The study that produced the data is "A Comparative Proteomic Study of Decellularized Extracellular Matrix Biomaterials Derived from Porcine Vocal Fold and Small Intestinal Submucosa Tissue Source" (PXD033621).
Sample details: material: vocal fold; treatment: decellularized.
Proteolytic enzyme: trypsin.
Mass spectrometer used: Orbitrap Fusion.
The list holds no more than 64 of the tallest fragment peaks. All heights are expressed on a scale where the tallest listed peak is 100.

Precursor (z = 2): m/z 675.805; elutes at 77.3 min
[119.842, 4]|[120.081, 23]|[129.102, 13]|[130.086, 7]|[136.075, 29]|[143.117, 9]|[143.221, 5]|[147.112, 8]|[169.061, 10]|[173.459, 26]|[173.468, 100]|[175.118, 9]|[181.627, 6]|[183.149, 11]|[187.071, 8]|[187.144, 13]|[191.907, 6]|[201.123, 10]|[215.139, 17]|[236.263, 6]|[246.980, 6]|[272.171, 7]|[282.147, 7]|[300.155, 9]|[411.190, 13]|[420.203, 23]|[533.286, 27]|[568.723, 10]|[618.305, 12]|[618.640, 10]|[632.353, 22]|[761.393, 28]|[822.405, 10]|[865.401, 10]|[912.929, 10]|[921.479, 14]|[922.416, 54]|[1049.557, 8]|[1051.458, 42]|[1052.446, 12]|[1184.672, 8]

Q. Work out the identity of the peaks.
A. y1 +R = 175.12 | y3 +NM = 420.20 | y4 +I = 533.29 | y5 +V = 632.35 | y6 +E = 761.39 | y7 +C[Carboxymethyl] = 922.42 | y8 +E = 1051.46 | b2 +EG = 187.07 | b3 +I = 300.16 | b2-H2O = 169.06 | b3-H2O = 282.15 | b4-H2O = 411.19

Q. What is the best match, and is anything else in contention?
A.
* EGIEC[Carboxymethyl]EVINMR, 0.99

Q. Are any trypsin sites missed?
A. No missed cleavages.